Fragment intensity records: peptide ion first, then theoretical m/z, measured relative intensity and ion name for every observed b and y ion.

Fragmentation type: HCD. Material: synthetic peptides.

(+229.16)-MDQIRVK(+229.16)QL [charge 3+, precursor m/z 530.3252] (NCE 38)
617.4184 <220> (y3)
614.8824 <140> (y8(2+))
604.2962 <470> (b3)
557.3689 <999> (y7(2+))
476.2376 <839> (b2)
437.2443 <130> (b5(2+))
436.7976 <50> (y5(2+))
361.2107 <110> (b1)
260.1605 <40> (y2)
132.1019 <40> (y1)

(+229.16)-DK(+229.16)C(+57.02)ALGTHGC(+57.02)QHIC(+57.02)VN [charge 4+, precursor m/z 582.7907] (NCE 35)
987.4135 <20> (y8)
912.4559 <30> (b12(2+))
843.9265 <210> (b11(2+))
779.8972 <80> (b10(2+))
699.8818 <30> (b9(2+))
699.6779 <80> (b14(3+))
671.3711 <80> (b8(2+))
646.3344 <170> (b13(3+))
608.6397 <999> (b12(3+))
602.8417 <290> (b7(2+))
562.9534 <480> (b11(3+))
562.7399 <10> (y9(2+))
552.3178 <190> (b6(2+))
523.8071 <110> (b5(2+))
520.2672 <140> (b10(3+))
467.2650 <140> (b4(2+))
466.9236 <90> (b9(3+))
447.9165 <80> (b8(3+))
431.7465 <30> (b3(2+))
392.1598 <60> (y3)
351.7312 <20> (b2(2+))
345.1971 <70> (b1)
232.1292 <50> (y2)
133.0608 <300> (y1)

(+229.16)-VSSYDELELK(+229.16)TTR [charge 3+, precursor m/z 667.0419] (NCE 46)
1670.8799 <60> (y12)
1583.8478 <20> (y11)
1333.7524 <70> (y9)
1265.6462 <30> (b9)
1218.7255 <80> (y8)
1152.5623 <150> (b8)
1089.6830 <70> (y7)
1023.5196 <120> (b7)
976.5989 <100> (y6)
913.0034 <10> (b12(2+))
910.4355 <500> (b6)
847.5563 <120> (y5)
835.9435 <40> (y12(2+))
811.9557 <10> (b10(2+))
781.3929 <999> (b5)
734.4722 <70> (y4)
667.3799 <120> (y9(2+))
666.3660 <200> (b4)
609.8664 <110> (y8(2+))
545.3451 <80> (y7(2+))
503.3027 <470> (b3)
488.8031 <20> (y6(2+))
424.2818 <100> (y5(2+))
416.2707 <320> (b2)
377.2143 <150> (y3)
367.7397 <20> (y4(2+))
329.2386 <509> (b1)
276.1666 <160> (y2)
175.1190 <689> (y1)

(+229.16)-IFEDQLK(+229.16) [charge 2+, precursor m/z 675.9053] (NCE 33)
1008.5563 <370> (y6)
975.5349 <100> (b6)
862.4508 <150> (b5)
861.4879 <120> (y5)
734.3922 <549> (b4)
732.4453 <200> (y4)
619.3653 <220> (b3)
617.4184 <659> (y3)
490.3227 <210> (b2)
489.3598 <210> (y2)
376.2757 <639> (y1)
343.2543 <999> (b1)

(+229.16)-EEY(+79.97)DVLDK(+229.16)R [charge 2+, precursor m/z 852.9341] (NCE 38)
1530.7493 <40> (b8)
1346.6555 <10> (y8)
1217.6129 <20> (y7)
1173.4915 <280> (b7)
1058.4645 <50> (b6)
974.5832 <30> (y6)
945.3804 <60> (b5)
859.5563 <160> (y5)
846.3120 <250> (b4)
765.8783 <50> (b8(2+))
760.4879 <40> (y4)
731.2850 <20> (b3)
673.8314 <20> (y8(2+))
647.4038 <50> (y3)
609.3101 <10> (y7(2+))
532.3768 <999> (y2)
488.2554 <120> (b2)
430.2818 <30> (y5(2+))
359.2128 <180> (b1)
175.1190 <130> (y1)